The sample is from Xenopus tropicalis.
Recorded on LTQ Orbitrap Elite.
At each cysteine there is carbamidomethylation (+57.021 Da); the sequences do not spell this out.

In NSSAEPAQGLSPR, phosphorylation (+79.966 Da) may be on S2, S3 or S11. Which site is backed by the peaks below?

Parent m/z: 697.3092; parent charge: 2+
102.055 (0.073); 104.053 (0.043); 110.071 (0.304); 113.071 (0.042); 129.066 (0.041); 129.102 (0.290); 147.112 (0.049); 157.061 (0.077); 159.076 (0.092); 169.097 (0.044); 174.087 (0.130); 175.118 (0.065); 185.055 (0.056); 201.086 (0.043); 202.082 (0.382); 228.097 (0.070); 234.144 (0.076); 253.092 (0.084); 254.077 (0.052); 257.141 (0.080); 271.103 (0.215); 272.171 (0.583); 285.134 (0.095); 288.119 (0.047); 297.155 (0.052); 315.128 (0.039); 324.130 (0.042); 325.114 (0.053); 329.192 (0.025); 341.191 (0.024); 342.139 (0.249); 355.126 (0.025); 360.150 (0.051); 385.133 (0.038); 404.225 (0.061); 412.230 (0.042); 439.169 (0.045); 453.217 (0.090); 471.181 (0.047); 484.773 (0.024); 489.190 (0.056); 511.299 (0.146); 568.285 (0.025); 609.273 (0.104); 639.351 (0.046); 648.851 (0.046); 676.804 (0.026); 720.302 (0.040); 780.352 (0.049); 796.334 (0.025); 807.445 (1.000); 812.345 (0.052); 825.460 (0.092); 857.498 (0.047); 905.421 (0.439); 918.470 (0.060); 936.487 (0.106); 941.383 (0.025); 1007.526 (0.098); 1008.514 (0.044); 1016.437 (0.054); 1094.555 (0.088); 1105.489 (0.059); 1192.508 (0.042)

The site of modification is S11; the peptide is NSSAEPAQGLS[Phospho]PR. Supporting ion data: y8^2+ at 453.217, y5 at 609.273 and y8 at 905.421. Fit: S11, not S3. The ion evidence from b2 at 202.082, y5 at 609.273 and y8 at 905.421 matches a modified S11 and not a modification on S2.

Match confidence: 99%
Explained peaks: {"102.055": "Imm-E", "159.076": "int. SA", "169.097": "int. PA", "174.087": "a2", "175.118": "y1", "185.055": "b2-NH3", "201.086": "int. AE", "202.082": "b2", "271.103": "b3-H2O", "272.171": "y2", "288.119": "int. SAE", "297.155": "int. PAQ", "341.191": "y3-H3PO4", "342.139": "b4-H2O", "360.150": "b4", "404.225": "y8-H3PO4^2+", "439.169": "y3", "453.217": "y8^2+", "471.181": "b5-H2O", "489.190": "b5", "511.299": "y5-H3PO4", "609.273": "y5", "639.351": "y6-H3PO4", "720.302": "y6-NH3", "807.445": "y8-H3PO4", "905.421": "y8", "936.487": "y9-H3PO4", "1007.526": "y10-H3PO4", "1008.514": "y10-H3PO4 isotope", "1094.555": "y11-H3PO4"}